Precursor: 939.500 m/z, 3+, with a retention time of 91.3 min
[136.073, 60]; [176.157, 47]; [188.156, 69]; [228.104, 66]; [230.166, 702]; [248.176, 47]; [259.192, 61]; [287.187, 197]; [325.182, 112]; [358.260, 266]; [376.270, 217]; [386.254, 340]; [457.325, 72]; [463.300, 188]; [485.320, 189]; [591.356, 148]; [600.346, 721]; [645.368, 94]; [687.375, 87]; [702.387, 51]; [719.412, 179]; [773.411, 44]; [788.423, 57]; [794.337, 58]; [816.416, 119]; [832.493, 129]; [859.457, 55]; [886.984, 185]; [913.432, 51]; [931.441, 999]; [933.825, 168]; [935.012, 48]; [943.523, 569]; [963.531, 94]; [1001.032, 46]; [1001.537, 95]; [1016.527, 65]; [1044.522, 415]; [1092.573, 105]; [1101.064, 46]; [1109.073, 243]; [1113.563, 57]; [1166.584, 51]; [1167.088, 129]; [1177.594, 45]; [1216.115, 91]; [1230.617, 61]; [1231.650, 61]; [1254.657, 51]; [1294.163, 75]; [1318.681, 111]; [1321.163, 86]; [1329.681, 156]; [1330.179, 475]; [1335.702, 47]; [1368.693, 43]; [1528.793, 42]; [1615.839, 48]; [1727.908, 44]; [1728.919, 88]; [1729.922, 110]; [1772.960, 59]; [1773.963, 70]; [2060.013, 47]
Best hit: [TMT6plex]-GVVDSEDLPLNISREMLQQSK[TMT6plex] 99%
PTMs: a TMT 6/10/11-plex tag on the N-terminus and a TMT 6/10/11-plex tag on K21; Chemical formula: C115[13C]8H208N30[15N]2O40S; Theoretical neutral mass: 2815.5155 Da; Bond coverage: 18 of 20; Observed mass: 2815.478 Da; Residues the ladder does not order: P9-L10, S13-R14
Marked peaks: whole tag 230.166, a1+ 259.192, b1+ 287.187, internal PLN 325.182, a2+ 358.260, y1+ 376.270, b2+ 386.254, a3+ 457.325, y2+ 463.300, b3+ 485.320, y3+ 591.356, b4+ 600.346, b5+ 687.375, y4-NH3+ 702.387, y4+ 719.412, a6+ 788.423, b6+ 816.416, y5+ 832.493, y13++ 886.984, b7-H2O+ 913.432, b7+ 931.441, parent-NH3+++ 933.825, y14-NH3++ 935.012, y14++ 943.523, y6+ 963.531, y15++ 1001.032, y15++ isotope 1001.537, a8+ 1016.527, b8+ 1044.522, y7+ 1092.573, y17++ 1109.073, b18++ 1113.563, y18++ 1166.584, y18++ isotope 1167.088, b19++ 1177.594, y19++ 1216.115, y8-NH3+ 1231.650, b10+ 1254.657, y9-NH3+ 1318.681, y9+ 1335.702, b11+ 1368.693, y13+ 1772.960, y13+ isotope 1773.963

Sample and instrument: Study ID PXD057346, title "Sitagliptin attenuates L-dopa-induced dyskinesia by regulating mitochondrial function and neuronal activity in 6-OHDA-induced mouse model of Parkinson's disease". Sample source (organism): Mus musculus. Cleavage enzyme: trypsin. Instrument: Orbitrap Exploris 240 (fragmentation by HCD).